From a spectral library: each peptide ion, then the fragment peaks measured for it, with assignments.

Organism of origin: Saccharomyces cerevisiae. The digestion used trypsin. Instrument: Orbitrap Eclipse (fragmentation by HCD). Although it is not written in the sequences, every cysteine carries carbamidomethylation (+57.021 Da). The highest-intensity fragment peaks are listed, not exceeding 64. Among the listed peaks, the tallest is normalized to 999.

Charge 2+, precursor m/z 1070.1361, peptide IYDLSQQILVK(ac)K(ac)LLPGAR
157.923 32
163.312 30
175.120 113 y1
181.557 32
181.566 999
185.166 32
201.125 32
229.118 38
231.096 31
259.480 32
272.971 47
279.738 34
294.953 508
325.385 37
337.188 125
344.157 36 internal SQQ
355.198 46
383.203 38 y4-NH3
392.183 214 b3
400.231 439 y4
451.542 33
461.206 35
513.315 116 y5
517.920 41
522.306 46
539.332 209
585.376 65
626.402 61 y6
677.951 33
688.928 44
702.397 45
721.362 38
796.505 89 y7
816.921 36
848.412 71 b7
918.471 63
934.099 39
962.503 55
966.609 174 y8
1065.680 154 y9
1136.583 38
1150.119 40
1173.657 41 b10
1178.762 232 y10
1265.610 64
1266.627 78
1291.849 131 y11
1365.691 43
1419.909 137 y12
1424.726 44
1547.969 43 y13
1635.003 69 y14
1635.993 97 y14 isotope
1703.794 109
1720.805 58
Match probability: 90%

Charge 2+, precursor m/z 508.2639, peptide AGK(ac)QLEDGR
110.071 736
126.091 999 imm. K(ac)-NH3
129.066 53 b2
143.118 67 imm. K(ac)
146.093 93
155.093 55
158.092 64 y1-NH3
159.100 81
175.119 302 y1
181.568 250
188.140 87
197.103 83
205.072 115
225.099 302
228.135 176
232.141 433 y2
272.160 64
276.167 494
284.198 74
294.953 61
299.172 686 b3
316.199 78
345.226 145
347.168 177 y3
356.193 79 internal GK(ac)Q
391.194 63
426.716 82
427.231 72 b4
441.738 66
442.278 122
444.232 82 y7++
451.260 97
454.245 54
463.248 109
464.959 63
465.963 72
476.211 356 y4
481.766 65
491.265 85
515.330 100
556.321 73
570.341 129
589.295 711 y5
638.333 51
644.373 122
645.379 123
699.343 162 y6-H2O
700.328 286 y6-NH3
701.397 62
709.375 54
715.396 53
717.354 705 y6
731.409 260
757.456 138
758.461 174
772.398 54
788.434 58
845.475 63
859.471 51
877.481 85
887.458 78 y7
901.515 126
944.484 50 y8
953.507 342
Match probability: 99%